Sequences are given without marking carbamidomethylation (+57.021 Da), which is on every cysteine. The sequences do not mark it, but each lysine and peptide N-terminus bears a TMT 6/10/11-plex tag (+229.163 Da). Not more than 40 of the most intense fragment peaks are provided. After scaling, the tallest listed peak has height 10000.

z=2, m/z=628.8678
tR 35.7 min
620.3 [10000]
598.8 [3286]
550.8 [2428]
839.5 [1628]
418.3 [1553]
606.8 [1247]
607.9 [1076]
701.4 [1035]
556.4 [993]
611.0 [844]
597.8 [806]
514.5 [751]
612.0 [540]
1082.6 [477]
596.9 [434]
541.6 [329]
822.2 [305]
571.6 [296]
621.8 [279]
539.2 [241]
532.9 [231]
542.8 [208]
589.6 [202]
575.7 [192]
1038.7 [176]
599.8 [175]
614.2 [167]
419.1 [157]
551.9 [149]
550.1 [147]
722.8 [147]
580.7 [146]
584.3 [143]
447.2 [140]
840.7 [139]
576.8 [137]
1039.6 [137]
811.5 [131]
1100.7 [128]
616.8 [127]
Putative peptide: GLRPGEAATR 30%; else anything else 70%
Peaks accounted for:
620.3 [10000] precursor-H2O++
598.8 [3286] unassigned
550.8 [2428] unassigned
839.5 [1628] b6
418.3 [1553] y4
606.8 [1247] unassigned
607.9 [1076] unassigned
701.4 [1035] y7
556.4 [993] b3
611.0 [844] unassigned
597.8 [806] unassigned
514.5 [751] unassigned
612.0 [540] unassigned
1082.6 [477] b9
596.9 [434] unassigned
541.6 [329] unassigned
822.2 [305] unassigned
571.6 [296] unassigned
621.8 [279] unassigned
539.2 [241] unassigned
532.9 [231] unassigned
542.8 [208] unassigned
589.6 [202] unassigned
575.7 [192] unassigned
1038.7 [176] unassigned
599.8 [175] unassigned
614.2 [167] unassigned
419.1 [157] unassigned
551.9 [149] unassigned
550.1 [147] unassigned
722.8 [147] unassigned
580.7 [146] unassigned
584.3 [143] unassigned
447.2 [140] unassigned
840.7 [139] unassigned
576.8 [137] unassigned
1039.6 [137] unassigned
811.5 [131] unassigned
1100.7 [128] unassigned
616.8 [127] unassigned

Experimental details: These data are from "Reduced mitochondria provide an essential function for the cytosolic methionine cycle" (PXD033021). Sample organism: Paratrimastix pyriformis. Experimental condition: material: cells; tmt channels: differential centrifugation subcellular fractions (LOPIT). The digestion used trypsin. Recorded with CID fragmentation (instrument: Orbitrap Fusion). Fragment m/z values are accurate only to about 0.5.